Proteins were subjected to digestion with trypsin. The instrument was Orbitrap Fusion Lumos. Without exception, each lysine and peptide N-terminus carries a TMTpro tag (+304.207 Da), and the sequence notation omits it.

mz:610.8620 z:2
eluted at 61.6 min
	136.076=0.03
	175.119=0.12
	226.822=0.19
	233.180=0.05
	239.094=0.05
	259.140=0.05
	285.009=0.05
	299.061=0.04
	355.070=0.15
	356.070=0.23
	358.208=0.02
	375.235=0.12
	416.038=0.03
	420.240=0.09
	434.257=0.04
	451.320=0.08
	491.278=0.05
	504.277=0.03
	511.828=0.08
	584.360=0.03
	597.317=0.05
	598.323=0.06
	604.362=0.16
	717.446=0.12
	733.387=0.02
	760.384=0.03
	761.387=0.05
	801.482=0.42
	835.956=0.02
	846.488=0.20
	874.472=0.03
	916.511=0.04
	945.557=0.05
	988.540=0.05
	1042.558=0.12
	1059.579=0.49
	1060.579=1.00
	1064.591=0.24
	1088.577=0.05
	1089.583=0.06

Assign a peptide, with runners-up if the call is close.
* DALLEVTR 0.99

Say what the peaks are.
y7 = 801.48 | b5 = 846.49 | b3 = 604.36 | b4 = 717.45 | y1 = 175.12 | y3 = 375.24 | b1 = 420.24 | b2 = 491.28 | b6 = 945.56 | y2-17 = 259.14 | y4 = 504.28 | y3-17 = 358.21

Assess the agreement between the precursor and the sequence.
The calculated m/z comes out at 610.8621, for an error of -0.2 ppm.

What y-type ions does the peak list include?
y1, y3, y4 and y7.

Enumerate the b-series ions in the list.
b1, b2, b3, b4, b5 and b6.